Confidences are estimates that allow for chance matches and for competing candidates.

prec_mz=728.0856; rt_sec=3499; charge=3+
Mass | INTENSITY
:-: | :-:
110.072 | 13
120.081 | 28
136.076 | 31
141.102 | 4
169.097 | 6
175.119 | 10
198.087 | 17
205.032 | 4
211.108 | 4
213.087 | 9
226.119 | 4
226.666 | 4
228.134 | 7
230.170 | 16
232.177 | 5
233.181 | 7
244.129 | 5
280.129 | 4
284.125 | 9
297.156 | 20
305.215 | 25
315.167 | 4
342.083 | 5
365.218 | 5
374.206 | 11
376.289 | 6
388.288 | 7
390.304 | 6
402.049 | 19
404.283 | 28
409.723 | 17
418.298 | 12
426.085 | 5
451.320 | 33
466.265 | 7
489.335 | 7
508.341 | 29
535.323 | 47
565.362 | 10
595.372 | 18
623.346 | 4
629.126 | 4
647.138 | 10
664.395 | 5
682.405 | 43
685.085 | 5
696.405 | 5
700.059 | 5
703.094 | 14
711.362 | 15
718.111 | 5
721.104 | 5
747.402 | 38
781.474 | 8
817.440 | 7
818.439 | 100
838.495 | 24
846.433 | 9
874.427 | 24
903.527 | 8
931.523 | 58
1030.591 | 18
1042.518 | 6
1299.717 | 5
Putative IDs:
  (tmtpro)-VMPN(deam)AIVQSVGVSSGK(tmtpro) - 0.95
Modifications: a TMTpro tag on the N-terminus, deamidation on N4 and a TMTpro tag on K16; Monoisotopic mass: 2181.2324 Da; Precursor error: +1.2 ppm; Explained intensity: 59%; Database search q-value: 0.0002
Ion assignments: PN(deam) internal = 213.087 | SVG-18 internal = 226.119 | VQ internal = 228.134 | SVG internal = 244.129 | PN(deam)A internal = 284.125 | VQS-18 internal = 297.156 | tag ion = 305.215 | VQS internal = 315.167 | a1 = 376.289 | b1 = 404.283 | y1 = 451.320 | y2 = 508.341 | b2 = 535.323 | y3 = 595.372 | y4-18 = 664.395 | y4 = 682.405 | b4 = 747.402 | y5 = 781.474 | b5 = 818.439 | y6 = 838.495 | a6 = 903.527 | b6 = 931.523 | b7 = 1030.591

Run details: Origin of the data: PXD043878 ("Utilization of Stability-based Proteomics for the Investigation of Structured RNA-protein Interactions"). Sample organism: Homo sapiens. The sample: strain: LNCaP; material: nuclear lysate. Proteins were subjected to digestion with trypsin. Mass spectrometer Orbitrap Exploris 480, fragmentation HCD.